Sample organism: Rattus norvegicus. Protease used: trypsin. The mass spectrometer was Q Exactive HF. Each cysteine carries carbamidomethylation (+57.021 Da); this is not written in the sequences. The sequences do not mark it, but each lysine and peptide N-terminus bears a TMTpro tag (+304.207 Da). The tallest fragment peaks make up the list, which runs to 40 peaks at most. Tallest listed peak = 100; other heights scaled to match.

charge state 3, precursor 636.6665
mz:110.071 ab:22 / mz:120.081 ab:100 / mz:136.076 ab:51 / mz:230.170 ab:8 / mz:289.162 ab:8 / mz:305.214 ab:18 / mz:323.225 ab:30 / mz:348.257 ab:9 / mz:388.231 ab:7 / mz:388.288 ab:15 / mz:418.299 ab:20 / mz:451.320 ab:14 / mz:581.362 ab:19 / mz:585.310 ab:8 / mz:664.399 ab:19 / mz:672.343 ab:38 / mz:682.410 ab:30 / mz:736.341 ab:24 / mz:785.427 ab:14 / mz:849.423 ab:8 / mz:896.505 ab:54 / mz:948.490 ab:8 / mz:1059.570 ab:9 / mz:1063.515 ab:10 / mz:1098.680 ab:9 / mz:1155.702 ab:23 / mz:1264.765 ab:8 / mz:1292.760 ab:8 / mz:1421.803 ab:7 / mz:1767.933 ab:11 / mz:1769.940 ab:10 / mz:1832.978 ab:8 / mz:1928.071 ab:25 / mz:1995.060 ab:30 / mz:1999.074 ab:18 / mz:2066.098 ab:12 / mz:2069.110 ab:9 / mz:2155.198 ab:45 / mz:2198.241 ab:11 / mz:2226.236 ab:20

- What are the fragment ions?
  136.076: imm(Y), 289.162: y3, 305.214: tag ion, 388.231: y4, 418.299: b1, 581.362: b2, 585.310: y6-CH4SO, 664.399: b3-H2O, 672.343: y7-CH4SO, 682.410: b3, 736.341: y7, 785.427: y8-CH4SO, 849.423: y8, 896.505: b5, 948.490: y9-CH4SO, 1059.570: b6, 1063.515: y10-CH4SO

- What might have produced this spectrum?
  LYTVDYLSNM(ox)VGGR
Est. probability: 99%

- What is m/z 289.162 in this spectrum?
  The peak at m/z 289.162 is the ion y3, which here means the last 3 residues (GGR), charge 1+.

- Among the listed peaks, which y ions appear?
  y3, y4, y7 and y8.

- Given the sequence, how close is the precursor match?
  Calculated m/z: 636.6667; error: -0.4 ppm.